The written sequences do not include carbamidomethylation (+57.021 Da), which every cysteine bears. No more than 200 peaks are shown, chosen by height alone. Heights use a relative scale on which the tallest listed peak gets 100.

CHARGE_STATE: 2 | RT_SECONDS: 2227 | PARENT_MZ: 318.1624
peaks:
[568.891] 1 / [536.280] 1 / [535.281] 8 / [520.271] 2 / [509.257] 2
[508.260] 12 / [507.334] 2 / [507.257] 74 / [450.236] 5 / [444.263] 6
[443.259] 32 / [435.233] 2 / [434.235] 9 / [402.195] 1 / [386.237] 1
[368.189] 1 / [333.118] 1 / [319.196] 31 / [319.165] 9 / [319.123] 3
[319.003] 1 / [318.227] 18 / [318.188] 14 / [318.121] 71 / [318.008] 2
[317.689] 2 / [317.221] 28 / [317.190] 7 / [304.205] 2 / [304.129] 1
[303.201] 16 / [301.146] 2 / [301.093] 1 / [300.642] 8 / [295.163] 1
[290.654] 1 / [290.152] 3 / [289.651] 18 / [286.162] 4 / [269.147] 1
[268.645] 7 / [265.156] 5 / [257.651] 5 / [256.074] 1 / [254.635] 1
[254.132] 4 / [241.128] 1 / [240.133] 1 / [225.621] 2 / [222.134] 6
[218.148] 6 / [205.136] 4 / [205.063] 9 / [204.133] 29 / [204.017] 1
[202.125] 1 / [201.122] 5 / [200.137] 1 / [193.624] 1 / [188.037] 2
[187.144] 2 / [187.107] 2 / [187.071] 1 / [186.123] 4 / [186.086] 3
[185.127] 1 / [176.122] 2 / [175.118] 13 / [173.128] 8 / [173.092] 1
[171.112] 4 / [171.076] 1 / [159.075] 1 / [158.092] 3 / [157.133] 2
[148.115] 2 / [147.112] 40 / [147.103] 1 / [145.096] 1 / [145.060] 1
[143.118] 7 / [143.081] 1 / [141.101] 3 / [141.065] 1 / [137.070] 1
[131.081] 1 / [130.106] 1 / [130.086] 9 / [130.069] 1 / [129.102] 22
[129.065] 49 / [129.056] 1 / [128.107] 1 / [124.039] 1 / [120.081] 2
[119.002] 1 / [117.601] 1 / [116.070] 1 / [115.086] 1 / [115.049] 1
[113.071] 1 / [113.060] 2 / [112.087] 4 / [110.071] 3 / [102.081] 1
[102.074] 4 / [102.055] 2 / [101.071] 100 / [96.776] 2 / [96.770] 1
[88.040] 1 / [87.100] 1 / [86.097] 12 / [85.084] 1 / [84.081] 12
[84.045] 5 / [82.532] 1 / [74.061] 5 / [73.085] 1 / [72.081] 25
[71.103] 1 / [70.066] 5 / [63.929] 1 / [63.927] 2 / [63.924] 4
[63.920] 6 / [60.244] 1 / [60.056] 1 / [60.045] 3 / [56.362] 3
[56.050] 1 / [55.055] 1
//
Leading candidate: GAGM(+15.99)VGK, probability 0.99
Molecular formula: C25H46N8O9S | Calculated mass: 634.3108 Da | Precursor error: -0.9 ppm | Backbone bonds with an ion: 6 of 6 | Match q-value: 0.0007 | Stretches of unproven order: none
Fragment matches:
mz,ion
101.071,a2
507.257,y5
129.065,b2
147.112,y1
443.259,y5-CH4SO
204.133,y2
72.081,imm. V
129.102,y1-H2O
289.651,y6(2+)
303.201,y3
508.260,y5 isotope
84.081,imm. K-NH3
205.063,int. GM(+15.99)
130.086,y1-NH3
222.134,y5-CH4SO(2+)
444.263,y5-CH4SO isotope
257.651,y6-CH4SO(2+)
450.236,y4
254.132,y5(2+)
186.123,y2-H2O
205.136,y2 isotope
102.074,a2 isotope
286.162,p-CH4SO(2+)
186.086,b3
290.152,y6(2+) isotope
158.092,a3
187.107,y2-NH3
148.115,y1 isotope
304.205,y3 isotope
225.621,y4(2+)
368.189,b5-CH4SO
130.069,b2 isotope
333.118,b4
304.129,int. GM(+15.99)V
254.635,y5(2+) isotope
386.237,y4-CH4SO
73.085,imm. V isotope
193.624,y4-CH4SO(2+)
290.654,y6(2+) 2nd isotope
130.106,y1-H2O isotope
85.084,imm. K-NH3 isotope

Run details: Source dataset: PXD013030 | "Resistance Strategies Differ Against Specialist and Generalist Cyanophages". Experimental condition: organism: Synechococcus; treatment: cyanophage infection. Digest: trypsin. Recorded with HCD fragmentation (instrument: Q Exactive).